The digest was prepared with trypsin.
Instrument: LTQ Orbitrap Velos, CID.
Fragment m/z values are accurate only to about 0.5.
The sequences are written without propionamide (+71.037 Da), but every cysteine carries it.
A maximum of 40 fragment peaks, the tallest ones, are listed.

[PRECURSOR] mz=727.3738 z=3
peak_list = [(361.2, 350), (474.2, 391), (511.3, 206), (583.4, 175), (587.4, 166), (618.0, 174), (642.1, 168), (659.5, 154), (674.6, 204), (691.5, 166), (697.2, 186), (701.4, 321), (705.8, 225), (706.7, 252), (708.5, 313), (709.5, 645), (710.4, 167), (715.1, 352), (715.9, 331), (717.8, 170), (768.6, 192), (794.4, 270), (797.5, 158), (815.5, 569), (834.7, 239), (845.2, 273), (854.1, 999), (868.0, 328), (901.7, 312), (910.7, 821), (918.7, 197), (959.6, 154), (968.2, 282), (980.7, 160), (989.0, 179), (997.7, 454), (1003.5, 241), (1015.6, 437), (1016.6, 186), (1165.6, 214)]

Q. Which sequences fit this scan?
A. SVSATFSNNSGISLNNLIWR (confident)

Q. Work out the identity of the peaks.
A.
y2	361.2
y3	474.2
b12^2	583.4
y4	587.4
b13-18^2	618.0
b14-18^2	674.6
y5	701.4
b8 or y14^2	794.4
b16^2 or y6-18	797.5
y6	815.5
b17-18^2	845.2
b17^2	854.1
y15^2	868.0
b18-18^2	901.7
b18^2	910.7
y16^2	918.7
y18-17^2 or y18-18^2	989.0
y18^2	997.7
b19^2	1003.5
y8	1015.6
y8 13C	1016.6
b12	1165.6

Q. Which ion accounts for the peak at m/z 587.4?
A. The peak at m/z 587.4 is assigned to y4, which represents the last 4 residues (LIWR), charge 1+.

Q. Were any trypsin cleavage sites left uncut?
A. There are none.

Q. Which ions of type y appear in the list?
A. y2, y3, y4, y5, y6, y8, y15, y16 and y18.